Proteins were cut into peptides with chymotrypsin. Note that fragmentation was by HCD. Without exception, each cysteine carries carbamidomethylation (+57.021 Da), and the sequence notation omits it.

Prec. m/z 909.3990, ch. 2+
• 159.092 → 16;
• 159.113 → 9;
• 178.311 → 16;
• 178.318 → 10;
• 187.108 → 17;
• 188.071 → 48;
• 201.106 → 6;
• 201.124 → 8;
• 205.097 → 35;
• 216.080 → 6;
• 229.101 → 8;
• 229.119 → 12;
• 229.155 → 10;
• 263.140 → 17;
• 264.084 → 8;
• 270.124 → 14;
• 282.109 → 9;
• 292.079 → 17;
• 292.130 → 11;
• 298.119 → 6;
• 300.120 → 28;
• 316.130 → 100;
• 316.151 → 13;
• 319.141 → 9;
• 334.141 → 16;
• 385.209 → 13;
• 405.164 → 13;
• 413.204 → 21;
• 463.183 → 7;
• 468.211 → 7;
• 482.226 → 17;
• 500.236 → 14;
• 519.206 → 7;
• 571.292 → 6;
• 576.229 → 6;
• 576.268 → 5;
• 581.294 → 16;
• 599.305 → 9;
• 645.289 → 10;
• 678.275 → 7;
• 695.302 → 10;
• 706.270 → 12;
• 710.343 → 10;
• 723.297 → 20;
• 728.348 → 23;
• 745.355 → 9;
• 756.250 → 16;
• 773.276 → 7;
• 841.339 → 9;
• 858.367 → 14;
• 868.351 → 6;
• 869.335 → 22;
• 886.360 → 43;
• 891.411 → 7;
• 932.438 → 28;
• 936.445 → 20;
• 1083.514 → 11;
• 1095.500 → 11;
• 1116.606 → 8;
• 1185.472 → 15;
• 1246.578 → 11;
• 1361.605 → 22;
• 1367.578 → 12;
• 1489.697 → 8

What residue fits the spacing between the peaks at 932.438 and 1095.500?
gap=163.062; residue=tyrosine (Y); residue mass=163.063

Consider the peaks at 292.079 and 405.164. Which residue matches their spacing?
It works out to 113.085, which fits leucine or isoleucine (L/I) (residue mass 113.084).

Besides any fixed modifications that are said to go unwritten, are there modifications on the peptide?
No modifications to list.

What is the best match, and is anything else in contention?
CMINGFYPSDISVEW
Match probability: 99%

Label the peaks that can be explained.
imm(W) 159.092; internal SV-CO 159.113; internal SV 187.108; internal IS 201.124; y1 205.097; internal DI 229.119; a2 264.084; internal PSD-H2O 282.109; b2 292.079; internal PSD 300.120; y2-H2O 316.130; internal SDI 316.151; internal NGF 319.141; y2 334.141; b3 405.164; internal PSDI 413.204; internal YPSD 463.183; internal PSDIS 500.236; b4 519.206; b5 576.229; internal PSDISV 599.305; a6 695.302; b6-NH3 706.270; b6 723.297; a7 858.367; b7-H2O 868.351; b7-NH3 869.335; b7 886.360; y8 932.438; y9 1095.500; b10 1185.472; b12-H2O 1367.578